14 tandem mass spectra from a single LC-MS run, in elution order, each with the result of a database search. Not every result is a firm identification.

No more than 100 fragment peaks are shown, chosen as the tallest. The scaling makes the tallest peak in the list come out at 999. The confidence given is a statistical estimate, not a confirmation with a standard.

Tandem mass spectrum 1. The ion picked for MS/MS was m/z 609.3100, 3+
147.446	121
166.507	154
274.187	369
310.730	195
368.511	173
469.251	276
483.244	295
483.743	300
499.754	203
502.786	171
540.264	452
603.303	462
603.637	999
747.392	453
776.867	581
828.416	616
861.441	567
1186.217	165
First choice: RALEEAASHNSSIGEVR (fairly confident)
PTMs: none
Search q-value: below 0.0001
Protein's organism: Ferrimicrobium acidiphilum
Order taken from the database: R1-S8, S11-E15, V16-R17
Ions assigned:
| m/z | ion |
|---|---|
| 274.187 | y_2 |
| 483.244 | b_9++ |
| 483.743 | b_9++ 13C |
| 499.754 | y_9++ |
| 540.264 | b_10++ |
| 603.303 | parent-H2O+++ |
| 603.637 | parent-NH3+++ |
| 747.392 | y_7 |
| 776.867 | b_15++ |
| 828.416 | b_8 |
| 861.441 | y_8 |

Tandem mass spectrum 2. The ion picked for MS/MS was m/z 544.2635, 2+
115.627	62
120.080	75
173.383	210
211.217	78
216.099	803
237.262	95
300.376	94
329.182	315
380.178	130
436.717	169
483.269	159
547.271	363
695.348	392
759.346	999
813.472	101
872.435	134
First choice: SQLPDPAGM(+15.99)R (fairly confident)
PTMs: oxidation on M9
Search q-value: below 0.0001
Protein's organism: Ferrimicrobium acidiphilum
Order taken from the database: S1-Q2, P4-D5, P6-R10
Ions assigned:
| m/z | ion |
|---|---|
| 216.099 | b_2 |
| 329.182 | b_3 |
| 380.178 | y_7++ |
| 436.717 | y_8++ |
| 483.269 | y_5-CH4SO |
| 547.271 | y_5 |
| 695.348 | y_7-CH4SO |
| 759.346 | y_7 |
| 872.435 | y_8 |

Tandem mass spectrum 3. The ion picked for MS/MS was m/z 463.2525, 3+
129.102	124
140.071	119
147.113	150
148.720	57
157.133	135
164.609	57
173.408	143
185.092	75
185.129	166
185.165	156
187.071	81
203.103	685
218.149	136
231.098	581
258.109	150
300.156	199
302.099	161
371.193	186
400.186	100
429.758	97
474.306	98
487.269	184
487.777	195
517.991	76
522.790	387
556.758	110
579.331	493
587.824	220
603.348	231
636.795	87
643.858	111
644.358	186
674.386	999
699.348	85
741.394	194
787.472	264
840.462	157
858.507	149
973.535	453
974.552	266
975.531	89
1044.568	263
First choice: TEIADAIAEQAKK (confident)
PTMs: none
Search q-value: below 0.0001
Protein's organism: Ferrimicrobium acidiphilum
Order taken from the database: Q10-K12
Ions assigned:
| m/z | ion |
|---|---|
| 129.102 | y_1-H2O |
| 147.113 | y_1 |
| 157.133 | internal IA-CO |
| 185.129 | internal IA |
| 187.071 | internal AD |
| 203.103 | a_2 |
| 231.098 | b_2 |
| 258.109 | internal EQ |
| 300.156 | internal IAD |
| 371.193 | internal IADA |
| 400.186 | internal AEQA |
| 429.758 | y_8++ |
| 474.306 | y_4 |
| 487.269 | y_9++ |
| 522.790 | y_10++ |
| 579.331 | y_11++ |
| 603.348 | y_5 |
| 643.858 | y_12++ |
| 674.386 | y_6 |
| 787.472 | y_7 |
| 858.507 | y_8 |
| 973.535 | y_9 |
| 1044.568 | y_10 |

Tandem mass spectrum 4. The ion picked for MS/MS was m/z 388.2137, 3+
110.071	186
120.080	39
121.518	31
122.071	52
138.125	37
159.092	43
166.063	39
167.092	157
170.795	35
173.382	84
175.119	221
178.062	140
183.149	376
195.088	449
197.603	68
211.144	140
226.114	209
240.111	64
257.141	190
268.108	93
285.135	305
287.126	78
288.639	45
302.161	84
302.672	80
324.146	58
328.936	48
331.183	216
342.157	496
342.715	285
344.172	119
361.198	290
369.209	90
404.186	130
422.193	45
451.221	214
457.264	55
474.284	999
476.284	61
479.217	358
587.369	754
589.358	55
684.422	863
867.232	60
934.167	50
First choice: GHFHPLLWR (confident)
PTMs: none
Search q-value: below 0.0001
Protein's organism: Ferrimicrobium acidiphilum
Order taken from the database: none
Ions assigned:
| m/z | ion |
|---|---|
| 110.071 | imm. H |
| 120.080 | imm. F |
| 159.092 | imm. W |
| 167.092 | a_2 |
| 175.119 | y_1 |
| 183.149 | internal PL-CO |
| 195.088 | b_2 |
| 211.144 | internal PL |
| 240.111 | b_4++ |
| 257.141 | internal HF-CO |
| 285.135 | internal HF |
| 288.639 | b_5++ |
| 324.146 | b_3-H2O |
| 342.157 | b_3 |
| 342.715 | y_5++ |
| 344.172 | y_2-NH3 |
| 361.198 | y_2 |
| 369.209 | y_8+++ |
| 422.193 | internal HFH |
| 451.221 | a_4 |
| 474.284 | y_3 |
| 479.217 | b_4 |
| 587.369 | y_4 |
| 684.422 | y_5 |

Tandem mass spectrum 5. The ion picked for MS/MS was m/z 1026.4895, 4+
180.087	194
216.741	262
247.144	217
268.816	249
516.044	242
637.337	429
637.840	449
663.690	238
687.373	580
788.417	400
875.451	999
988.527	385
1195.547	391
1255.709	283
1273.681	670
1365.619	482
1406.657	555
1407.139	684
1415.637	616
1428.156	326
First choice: FVTEMNSYAQSLGLHHTHYGDPSGVTPSTLSTPSDQLK (tentative)
Ions assigned:
| m/z | ion |
|---|---|
| 247.144 | b_2 |
| 637.337 | y_12++ |
| 637.840 | y_12++ 13C |
| 687.373 | y_6 |
| 788.417 | y_7 |
| 875.451 | y_8 |
| 988.527 | y_9 |
| 1273.681 | y_12 |
| 1406.657 | b_26-H2O++ |
| 1407.139 | b_26-NH3++ |
| 1415.637 | b_26++ |

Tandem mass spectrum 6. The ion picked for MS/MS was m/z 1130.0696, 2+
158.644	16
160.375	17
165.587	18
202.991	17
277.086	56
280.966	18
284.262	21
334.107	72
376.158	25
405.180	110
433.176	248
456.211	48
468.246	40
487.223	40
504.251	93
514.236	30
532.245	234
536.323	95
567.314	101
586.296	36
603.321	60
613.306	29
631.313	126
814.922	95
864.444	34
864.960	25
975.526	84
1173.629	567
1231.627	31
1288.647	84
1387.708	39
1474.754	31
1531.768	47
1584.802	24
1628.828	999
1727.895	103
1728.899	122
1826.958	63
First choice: M(+15.99)EGVVVPGSVDPTPAGVDFTIR (confident)
PTMs: oxidation on M1
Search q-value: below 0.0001
Protein's organism: Ferrimicrobium acidiphilum
Order taken from the database: M1-E2, P12-T13, P14-D18, F19-R22
Ions assigned:
| m/z | ion |
|---|---|
| 277.086 | b_2 |
| 334.107 | b_3 |
| 405.180 | a_4 |
| 433.176 | b_4 |
| 456.211 | internal PGSVD |
| 468.246 | b_5-CH4SO |
| 504.251 | a_5 |
| 514.236 | b_5-H2O |
| 532.245 | b_5 |
| 536.323 | y_4 |
| 567.314 | b_6-CH4SO |
| 603.321 | a_6 |
| 613.306 | b_6-H2O |
| 631.313 | b_6 |
| 814.922 | y_16++ |
| 864.444 | y_17++ |
| 975.526 | y_9 |
| 1173.629 | y_11 |
| 1288.647 | y_12 |
| 1387.708 | y_13 |
| 1474.754 | y_14 |
| 1531.768 | y_15 |
| 1628.828 | y_16 |
| 1727.895 | y_17 |
| 1728.899 | y_17 13C |
| 1826.958 | y_18 |

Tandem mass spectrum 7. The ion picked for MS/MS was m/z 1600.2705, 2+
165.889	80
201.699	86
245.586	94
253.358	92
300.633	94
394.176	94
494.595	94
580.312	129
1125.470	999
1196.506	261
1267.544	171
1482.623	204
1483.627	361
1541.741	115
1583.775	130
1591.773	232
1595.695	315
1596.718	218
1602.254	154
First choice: QAGINITLSSASFNTVITNAAPC(+57.02)TSSQASC(+57.02)K (tentative)
Ions assigned:
| m/z | ion |
|---|---|
| 394.176 | y_3 |
| 580.312 | b_6-NH3 |
| 1125.470 | y_10 |
| 1196.506 | y_11 |
| 1267.544 | y_12 |
| 1482.623 | y_14 |
| 1483.627 | y_14 13C |
| 1591.773 | parent-NH3++ |

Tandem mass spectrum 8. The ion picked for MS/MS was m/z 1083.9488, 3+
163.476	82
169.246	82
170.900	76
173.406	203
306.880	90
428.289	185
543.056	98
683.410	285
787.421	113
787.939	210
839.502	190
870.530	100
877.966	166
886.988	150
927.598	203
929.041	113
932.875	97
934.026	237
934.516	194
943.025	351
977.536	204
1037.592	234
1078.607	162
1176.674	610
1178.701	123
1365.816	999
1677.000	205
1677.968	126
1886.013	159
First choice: AKPITNTTHLVPWNPTLPNQVATITIPALK (tentative)
Ions assigned:
| m/z | ion |
|---|---|
| 428.289 | y_4 |
| 683.410 | y_13++ |
| 877.966 | b_16-NH3++ |
| 927.598 | y_9 |
| 934.026 | b_17-H2O++ |
| 934.516 | b_17-NH3++ |
| 943.025 | b_17++ |
| 1037.592 | y_19++ |
| 1078.607 | y_20-NH3++ |
| 1176.674 | b_11 |
| 1365.816 | y_13 |
| 1677.000 | y_16 |

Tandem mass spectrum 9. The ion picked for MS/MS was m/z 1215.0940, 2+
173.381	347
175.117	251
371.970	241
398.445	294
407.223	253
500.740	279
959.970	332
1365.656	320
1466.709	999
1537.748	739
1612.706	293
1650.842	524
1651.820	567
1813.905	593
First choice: SQATEVYLATDTYEADALLQAR (fairly confident)
PTMs: none
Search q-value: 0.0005
Protein's organism: Ferrimicrobium acidiphilum
Order taken from the database: S1-V6, D11-A21
Ions assigned:
| m/z | ion |
|---|---|
| 175.117 | y_1 |
| 1365.656 | y_12 |
| 1466.709 | y_13 |
| 1537.748 | y_14 |
| 1650.842 | y_15 |
| 1813.905 | y_16 |

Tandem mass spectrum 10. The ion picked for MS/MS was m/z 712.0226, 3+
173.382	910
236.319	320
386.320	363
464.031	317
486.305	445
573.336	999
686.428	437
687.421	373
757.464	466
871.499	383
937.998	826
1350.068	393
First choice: EMGQYFHWALNALSTLPR (fairly confident)
PTMs: none
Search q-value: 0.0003
Protein's organism: Ferrimicrobium acidiphilum
Order taken from the database: E1-L10, T15-R18
Ions assigned:
| m/z | ion |
|---|---|
| 486.305 | y_4 |
| 573.336 | y_5 |
| 686.428 | y_6 |
| 757.464 | y_7 |
| 871.499 | y_8 |

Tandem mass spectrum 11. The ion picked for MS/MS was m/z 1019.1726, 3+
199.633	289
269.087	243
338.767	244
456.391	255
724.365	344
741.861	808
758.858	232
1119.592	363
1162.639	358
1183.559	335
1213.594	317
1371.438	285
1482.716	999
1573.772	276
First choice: MVTNELMGEKLDIVPFSEDVVEYLER (tentative)
Ions assigned:
| m/z | ion |
|---|---|
| 741.861 | y_12++ |
| 1482.716 | y_12 |
| 1573.772 | b_14 |

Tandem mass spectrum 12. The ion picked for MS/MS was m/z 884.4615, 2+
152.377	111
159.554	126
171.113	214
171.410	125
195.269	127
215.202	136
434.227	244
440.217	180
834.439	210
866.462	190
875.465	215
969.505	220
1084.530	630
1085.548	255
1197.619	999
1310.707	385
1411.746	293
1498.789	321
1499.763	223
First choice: TPASTLLDFQLFDATK (fairly confident)
PTMs: none
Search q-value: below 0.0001
Protein's organism: Ferrimicrobium acidiphilum
Order taken from the database: T1-A3, F9-F12, D13-K16
Ions assigned:
| m/z | ion |
|---|---|
| 171.113 | a_2 |
| 434.227 | y_4 |
| 440.217 | b_5-H2O |
| 875.465 | parent-H2O++ |
| 969.505 | y_8 |
| 1084.530 | y_9 |
| 1197.619 | y_10 |
| 1310.707 | y_11 |
| 1411.746 | y_12 |
| 1498.789 | y_13 |

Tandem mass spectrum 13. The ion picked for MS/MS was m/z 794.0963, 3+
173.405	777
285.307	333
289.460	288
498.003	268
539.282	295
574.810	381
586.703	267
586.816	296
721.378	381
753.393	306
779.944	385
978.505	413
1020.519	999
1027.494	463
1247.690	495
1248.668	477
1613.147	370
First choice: GIAADQATHLVAVLGELSEASSLK (fairly confident)
PTMs: none
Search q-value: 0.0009
Protein's organism: Ferrimicrobium acidiphilum
Order taken from the database: G1-L10, G15-L17, S18-K24
Ions assigned:
| m/z | ion |
|---|---|
| 539.282 | b_11++ |
| 574.810 | b_12++ |
| 721.378 | y_7 |
| 978.505 | b_10 |
| 1020.519 | y_10 |
| 1247.690 | b_13 |

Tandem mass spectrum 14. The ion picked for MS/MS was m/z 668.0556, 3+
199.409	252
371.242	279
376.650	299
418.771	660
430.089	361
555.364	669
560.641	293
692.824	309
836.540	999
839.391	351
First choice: LTLPFNYLGFPALALPVR (tentative)
Ions assigned:
| m/z | ion |
|---|---|
| 371.242 | y_3 |
| 418.771 | y_8++ |
| 555.364 | y_5 |
| 836.540 | y_8 |

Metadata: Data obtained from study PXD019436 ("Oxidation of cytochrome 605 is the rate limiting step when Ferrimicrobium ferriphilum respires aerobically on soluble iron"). Sample origin: Ferrimicrobium acidiphilum DSM 19497. Recorded for this sample: strain: DSM 19497; material: cells. Enzyme: trypsin. Instrument: Orbitrap Fusion (fragmentation by HCD).